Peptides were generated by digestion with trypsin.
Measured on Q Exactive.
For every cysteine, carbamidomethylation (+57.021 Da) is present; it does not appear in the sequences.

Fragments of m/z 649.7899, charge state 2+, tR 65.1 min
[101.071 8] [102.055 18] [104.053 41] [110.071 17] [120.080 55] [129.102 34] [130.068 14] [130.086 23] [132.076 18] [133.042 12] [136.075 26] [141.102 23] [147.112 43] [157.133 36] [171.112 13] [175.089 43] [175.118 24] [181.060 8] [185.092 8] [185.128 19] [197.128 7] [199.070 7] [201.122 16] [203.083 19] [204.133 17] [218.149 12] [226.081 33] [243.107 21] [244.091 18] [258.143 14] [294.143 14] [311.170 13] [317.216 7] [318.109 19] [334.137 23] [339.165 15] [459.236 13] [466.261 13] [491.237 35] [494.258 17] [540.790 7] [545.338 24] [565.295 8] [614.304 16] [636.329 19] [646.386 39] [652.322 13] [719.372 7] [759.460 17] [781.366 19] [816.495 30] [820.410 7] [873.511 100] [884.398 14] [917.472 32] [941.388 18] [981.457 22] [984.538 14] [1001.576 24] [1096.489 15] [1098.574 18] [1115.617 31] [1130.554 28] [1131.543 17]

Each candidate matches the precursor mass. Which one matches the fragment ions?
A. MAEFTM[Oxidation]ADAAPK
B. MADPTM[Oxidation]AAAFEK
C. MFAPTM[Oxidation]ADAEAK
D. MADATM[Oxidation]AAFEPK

The answer is MADPTM[Oxidation]AAAFEK, option B. b and y ions with a match: 3 for A, 9 for B, 2 for C and 6 for D.

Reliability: 99%
Explained peaks:
120.080: F immonium
147.112: y1
175.089: a2
104.053: M immonium
491.237: y9++
129.102: y1-H2O
130.086: y1-NH3
981.457: y9
203.083: b2
318.109: b3
636.329: y6
102.055: E immonium
494.258: y4
1096.489: y10
258.143: y2-H2O
459.236: y9-CH4SO++
565.295: y5
820.410: y8-CH4SO